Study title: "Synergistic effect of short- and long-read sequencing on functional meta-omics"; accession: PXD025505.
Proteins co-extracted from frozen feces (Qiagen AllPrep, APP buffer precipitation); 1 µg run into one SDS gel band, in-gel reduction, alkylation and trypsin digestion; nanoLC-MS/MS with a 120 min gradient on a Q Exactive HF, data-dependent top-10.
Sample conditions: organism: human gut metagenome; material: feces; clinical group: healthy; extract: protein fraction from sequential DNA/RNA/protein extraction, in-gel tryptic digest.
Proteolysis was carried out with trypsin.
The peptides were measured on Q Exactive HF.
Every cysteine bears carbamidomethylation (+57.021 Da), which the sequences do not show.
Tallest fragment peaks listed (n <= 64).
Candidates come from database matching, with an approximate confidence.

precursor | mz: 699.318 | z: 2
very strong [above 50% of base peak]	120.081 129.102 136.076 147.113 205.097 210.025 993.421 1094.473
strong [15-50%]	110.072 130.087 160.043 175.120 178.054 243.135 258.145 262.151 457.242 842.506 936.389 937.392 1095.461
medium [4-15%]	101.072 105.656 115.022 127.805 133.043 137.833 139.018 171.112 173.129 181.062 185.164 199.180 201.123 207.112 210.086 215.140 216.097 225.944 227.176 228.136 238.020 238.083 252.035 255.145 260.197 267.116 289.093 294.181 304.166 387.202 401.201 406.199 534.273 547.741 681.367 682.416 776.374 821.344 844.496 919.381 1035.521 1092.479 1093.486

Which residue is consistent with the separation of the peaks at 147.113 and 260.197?
Here the gap is 113.084, a match for leucine or isoleucine (L/I) with its residue mass of 113.084.

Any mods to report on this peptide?
No, nothing to report.

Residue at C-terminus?
That is lysine (K).

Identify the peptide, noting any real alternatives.
FGVTGCQNNCLK, almost certain, 99%

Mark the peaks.
- y1-H2O, 129.102
- y1, 147.113
- y8, 993.421
- b2, 205.097
- Imm-F, 120.081
- y9, 1094.473
- y1-NH3, 130.087
- int. GVT, 258.145
- b3, 304.166
- y2, 260.197
- y9++, 547.741
- Imm-Q, 101.072
- y4, 534.273
- y6, 776.374
- b4-H2O, 387.202
- y7-NH3, 919.381
- Imm-C(cam), 133.043

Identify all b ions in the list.
b2 and b3.

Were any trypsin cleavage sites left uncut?
Missed sites: 0.